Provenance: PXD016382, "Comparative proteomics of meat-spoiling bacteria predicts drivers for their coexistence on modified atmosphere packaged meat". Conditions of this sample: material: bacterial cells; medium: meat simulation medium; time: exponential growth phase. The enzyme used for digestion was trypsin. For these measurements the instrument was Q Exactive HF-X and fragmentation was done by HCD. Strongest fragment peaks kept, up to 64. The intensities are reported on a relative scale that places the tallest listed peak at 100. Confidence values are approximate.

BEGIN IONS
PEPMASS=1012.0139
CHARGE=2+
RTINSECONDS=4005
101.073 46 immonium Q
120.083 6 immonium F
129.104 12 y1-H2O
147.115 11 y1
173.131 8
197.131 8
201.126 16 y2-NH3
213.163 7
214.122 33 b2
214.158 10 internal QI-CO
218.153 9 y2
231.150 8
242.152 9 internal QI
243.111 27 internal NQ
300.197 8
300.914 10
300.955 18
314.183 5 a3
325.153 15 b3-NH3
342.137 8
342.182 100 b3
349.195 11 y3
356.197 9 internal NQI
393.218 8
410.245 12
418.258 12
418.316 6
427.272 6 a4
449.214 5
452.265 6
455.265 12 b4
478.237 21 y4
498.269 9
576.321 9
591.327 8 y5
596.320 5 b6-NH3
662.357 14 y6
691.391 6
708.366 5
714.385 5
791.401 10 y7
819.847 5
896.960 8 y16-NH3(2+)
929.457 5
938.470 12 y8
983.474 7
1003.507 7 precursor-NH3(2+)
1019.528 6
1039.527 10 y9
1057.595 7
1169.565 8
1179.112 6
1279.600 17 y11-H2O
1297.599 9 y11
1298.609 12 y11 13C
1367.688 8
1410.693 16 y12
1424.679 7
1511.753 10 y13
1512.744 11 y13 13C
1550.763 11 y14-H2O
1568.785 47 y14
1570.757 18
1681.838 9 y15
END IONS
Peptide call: VNQIGTLT[Formyl]ETFEAIEMAK
Confidence: probable
Modified residues: formylation on T8
Calculated monoisotopic mass: 2021.9980 Da
Error: +7.6 ppm
Share of listed intensity explained: 71%
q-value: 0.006
Measured neutral mass: 2022.013 Da
Order not shown by the fragments: V1-N2, T8-E9